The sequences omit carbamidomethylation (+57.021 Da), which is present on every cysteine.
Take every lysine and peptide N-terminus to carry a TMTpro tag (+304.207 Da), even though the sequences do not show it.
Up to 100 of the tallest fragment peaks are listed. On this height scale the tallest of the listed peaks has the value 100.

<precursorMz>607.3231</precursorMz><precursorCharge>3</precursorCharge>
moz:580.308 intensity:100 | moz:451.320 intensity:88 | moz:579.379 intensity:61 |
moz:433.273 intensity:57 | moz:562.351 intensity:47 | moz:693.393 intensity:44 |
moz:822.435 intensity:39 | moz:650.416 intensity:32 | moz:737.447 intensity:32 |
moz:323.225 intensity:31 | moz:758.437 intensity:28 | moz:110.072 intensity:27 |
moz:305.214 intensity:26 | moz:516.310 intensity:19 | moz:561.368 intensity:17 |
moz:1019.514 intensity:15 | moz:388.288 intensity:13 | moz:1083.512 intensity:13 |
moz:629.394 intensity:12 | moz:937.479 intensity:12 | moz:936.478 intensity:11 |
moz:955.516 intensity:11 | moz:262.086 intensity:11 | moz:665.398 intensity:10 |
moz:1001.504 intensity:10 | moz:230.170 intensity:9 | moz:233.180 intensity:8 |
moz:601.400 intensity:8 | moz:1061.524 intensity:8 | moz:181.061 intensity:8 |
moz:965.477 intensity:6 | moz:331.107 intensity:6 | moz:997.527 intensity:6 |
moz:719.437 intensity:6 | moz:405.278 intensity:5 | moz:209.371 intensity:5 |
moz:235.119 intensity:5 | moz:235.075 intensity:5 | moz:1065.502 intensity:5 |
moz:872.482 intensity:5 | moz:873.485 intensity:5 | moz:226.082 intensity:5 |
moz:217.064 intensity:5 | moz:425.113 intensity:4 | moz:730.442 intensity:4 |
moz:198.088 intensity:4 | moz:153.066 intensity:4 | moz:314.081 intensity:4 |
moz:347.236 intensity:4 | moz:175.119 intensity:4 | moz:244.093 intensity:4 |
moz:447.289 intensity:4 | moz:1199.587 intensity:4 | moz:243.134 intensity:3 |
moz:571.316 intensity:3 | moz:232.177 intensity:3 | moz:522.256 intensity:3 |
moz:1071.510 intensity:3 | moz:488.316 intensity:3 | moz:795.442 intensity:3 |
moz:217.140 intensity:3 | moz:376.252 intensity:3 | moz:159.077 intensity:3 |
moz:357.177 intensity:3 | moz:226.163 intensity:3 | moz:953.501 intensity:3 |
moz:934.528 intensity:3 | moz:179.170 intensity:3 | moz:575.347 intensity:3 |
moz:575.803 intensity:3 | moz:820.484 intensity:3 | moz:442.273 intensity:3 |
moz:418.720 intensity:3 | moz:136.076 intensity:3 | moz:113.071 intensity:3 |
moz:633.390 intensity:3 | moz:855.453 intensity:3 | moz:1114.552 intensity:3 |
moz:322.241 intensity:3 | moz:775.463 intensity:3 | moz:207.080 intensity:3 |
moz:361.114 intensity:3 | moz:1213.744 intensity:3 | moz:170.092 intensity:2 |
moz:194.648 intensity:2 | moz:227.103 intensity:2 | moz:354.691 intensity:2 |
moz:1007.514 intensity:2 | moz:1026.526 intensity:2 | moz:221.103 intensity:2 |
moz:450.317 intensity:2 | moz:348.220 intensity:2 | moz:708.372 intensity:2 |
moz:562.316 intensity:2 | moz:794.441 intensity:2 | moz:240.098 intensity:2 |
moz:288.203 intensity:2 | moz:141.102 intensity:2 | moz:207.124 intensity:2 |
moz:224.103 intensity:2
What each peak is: 451.320 (y1 +K), 226.163 (y1 2+), 579.379 (y2 +Q), 650.416 (y3 +A), 737.447 (y4 +S), 433.273 (b1 +Q), 580.308 (b2 +M(+15.99)), 693.393 (b3 +L), 822.435 (b4 +E), 936.478 (b5 +N), 1083.512 (b6 +M(+15.99)), 561.368 (y2-H2O), 562.351 (y2-NH3), 633.390 (y3-NH3), 719.437 (y4-H2O), 820.484 (y5-CH4SO), 934.528 (y6-CH4SO), 516.310 (b2-CH4SO), 629.394 (b3-CH4SO), 758.437 (b4-CH4SO), 872.482 (b5-CH4SO), 1019.514 (b6-CH4SO), 1065.502 (b6-H2O), 405.278 (a1), 665.398 (a3), 794.441 (a4), 159.077 (SA internal), 207.080 (M(+15.99)S-CO internal), 217.064 (M(+15.99)S-H2O internal), 226.082 (EN-H2O internal), 235.075 (M(+15.99)S internal), 243.134 (LE internal), 244.093 (EN internal), 262.086 (NM(+15.99) internal), 357.177 (LEN internal), 305.214 (whole tag), 873.485 (b5-CH4SO 13C), 937.479 (b5 13C)
Assignment: QM(+15.99)LENM(+15.99)SAQK
ID confidence: confident
Modifications: oxidation on M2 and oxidation on M6 | Theoretical neutral mass: 1818.9465 Da | Intensity explained: 71% | Bond coverage: 9 of 9 | Source protein: Synaptopodin 2-like protein (SYNPO2L, A0A9F2WL63) | Residues: 359-368 | Taxon: Python bivittatus | Order not shown by the fragments: none

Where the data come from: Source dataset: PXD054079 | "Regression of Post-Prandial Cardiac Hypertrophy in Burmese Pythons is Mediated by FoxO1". The sample analysed here came from Python bivittatus. Experimental condition: material: heart ventricle tissue; mixed: pooled feeding timepoints (TMT multiplex). Digestion was done with trypsin. Mass spectrometer used: Q Exactive HF-X. Note that fragments of known charge are reported as if singly charged.